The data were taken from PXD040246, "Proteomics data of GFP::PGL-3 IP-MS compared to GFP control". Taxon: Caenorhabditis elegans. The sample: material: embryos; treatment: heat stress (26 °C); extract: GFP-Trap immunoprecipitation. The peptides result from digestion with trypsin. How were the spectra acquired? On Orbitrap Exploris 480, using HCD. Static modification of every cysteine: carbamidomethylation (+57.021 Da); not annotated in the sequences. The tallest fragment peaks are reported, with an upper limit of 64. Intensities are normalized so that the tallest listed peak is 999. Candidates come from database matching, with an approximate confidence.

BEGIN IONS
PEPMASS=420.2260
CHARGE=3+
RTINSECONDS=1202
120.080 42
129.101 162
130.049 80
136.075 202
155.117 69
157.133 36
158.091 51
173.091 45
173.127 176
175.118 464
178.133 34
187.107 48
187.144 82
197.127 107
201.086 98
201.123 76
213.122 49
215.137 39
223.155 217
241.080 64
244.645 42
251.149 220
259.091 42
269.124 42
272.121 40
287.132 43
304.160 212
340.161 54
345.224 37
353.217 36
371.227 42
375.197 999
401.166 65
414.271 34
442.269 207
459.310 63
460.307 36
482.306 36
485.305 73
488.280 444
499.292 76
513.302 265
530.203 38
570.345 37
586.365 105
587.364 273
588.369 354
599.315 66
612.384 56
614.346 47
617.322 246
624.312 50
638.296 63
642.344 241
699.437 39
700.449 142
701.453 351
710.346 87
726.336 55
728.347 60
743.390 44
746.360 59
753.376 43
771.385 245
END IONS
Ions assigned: 175.12: y1 | 304.16: y2 | 375.20: y3 | 488.28: y4 | 244.65: y4²⁺ | 617.32: y5 | 746.36: y6 | 371.23: b3 | 513.30: b5 | 642.34: b6 | 771.39: b7 | 158.09: y1-NH3 | 287.13: y2-NH3 | 599.32: y5-H2O | 728.35: y6-H2O | 353.22: b3-H2O | 213.12: b4-NH3²⁺ | 753.38: b7-H2O | 485.31: a5 | 614.35: a6 | 743.39: a7 | 173.09: internal-EA-CO | 201.09: internal-EA | 241.08: internal-EE-H2O | 259.09: internal-EE | 272.12: internal-EAA | 401.17: internal-EAAE
Suggested sequence: KIEAAEEIAER (confident, 99%)
Modifications: none
Elemental formula: C53H91N15O20
Calculated mass: 1257.6565 Da
Mass error: -0.2 ppm
Explained intensity: 52%
Bonds covered: 7 of 10
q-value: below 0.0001
Protein match: Mitochondrial prohibitin complex protein 1 (phb-1, Q9BKU4)
Taxon: Caenorhabditis elegans
Residues whose order the peaks leave open: K1-E3